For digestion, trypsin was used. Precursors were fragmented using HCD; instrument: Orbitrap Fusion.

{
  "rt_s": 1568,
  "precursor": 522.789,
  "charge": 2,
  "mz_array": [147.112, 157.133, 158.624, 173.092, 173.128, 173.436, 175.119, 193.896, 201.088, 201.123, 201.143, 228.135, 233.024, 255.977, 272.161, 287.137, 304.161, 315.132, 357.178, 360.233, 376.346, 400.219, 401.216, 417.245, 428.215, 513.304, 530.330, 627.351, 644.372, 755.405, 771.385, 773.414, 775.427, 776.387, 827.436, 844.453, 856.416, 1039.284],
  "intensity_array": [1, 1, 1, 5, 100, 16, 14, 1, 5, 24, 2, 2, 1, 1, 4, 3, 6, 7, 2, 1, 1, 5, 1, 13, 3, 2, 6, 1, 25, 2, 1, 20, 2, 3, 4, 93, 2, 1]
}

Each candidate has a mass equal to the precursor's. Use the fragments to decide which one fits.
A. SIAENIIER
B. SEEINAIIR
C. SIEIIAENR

A - SIAENIIER. Counting the matched b and y ions gives 9 for A, 1 for B and 3 for C.

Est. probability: 99%
Peak assignments:
173.09  int AE-CO
173.13  a2
175.12  y1
201.09  int AE
201.12  b2
228.14  int NI
272.16  b3
287.14  y2-NH3
304.16  y2
315.13  int AEN
357.18  int ENI
400.22  y3-NH3
417.25  y3
428.22  int IAEN
513.30  y4-NH3
530.33  y4
627.35  y5-NH3
644.37  y5
755.41  y6-H2O
773.41  y6
844.45  y7